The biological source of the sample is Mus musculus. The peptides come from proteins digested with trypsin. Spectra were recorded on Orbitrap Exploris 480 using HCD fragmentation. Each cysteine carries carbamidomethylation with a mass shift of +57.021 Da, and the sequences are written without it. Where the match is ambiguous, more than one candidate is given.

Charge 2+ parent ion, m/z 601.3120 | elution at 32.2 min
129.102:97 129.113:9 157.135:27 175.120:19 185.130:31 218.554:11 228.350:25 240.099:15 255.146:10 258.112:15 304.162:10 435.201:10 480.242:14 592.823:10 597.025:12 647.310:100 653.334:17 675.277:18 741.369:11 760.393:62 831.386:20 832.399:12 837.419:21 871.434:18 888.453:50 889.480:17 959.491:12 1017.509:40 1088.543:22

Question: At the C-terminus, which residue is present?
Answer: The residue is arginine (R).

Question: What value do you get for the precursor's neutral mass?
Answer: A neutral mass of 1200.609 Da follows from (m/z − 1.00728) × 2.

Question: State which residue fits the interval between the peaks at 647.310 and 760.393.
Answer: The match is leucine or isoleucine (L/I): gap 113.083, residue mass 113.084.

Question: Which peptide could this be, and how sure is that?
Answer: LAEQLSQQER
Match confidence: 0.99
Not ruled out: none found

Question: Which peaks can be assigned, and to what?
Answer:
- Imm-R, 129.113
- a2, 157.135
- y1, 175.120
- b2, 185.130
- y2, 304.162
- y5, 647.310
- y6, 760.393
- y7-NH3, 871.434
- y7, 888.453
- y8, 1017.509
- y9, 1088.543

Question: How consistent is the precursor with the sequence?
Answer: Error in ppm: -0.3 (calculated m/z 601.3122).

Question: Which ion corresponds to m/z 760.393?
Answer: m/z 760.393 is due to y6, that is, the last 6 residues (LSQQER), charge 1+.

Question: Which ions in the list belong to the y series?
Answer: y1, y2, y5, y6, y7, y8 and y9.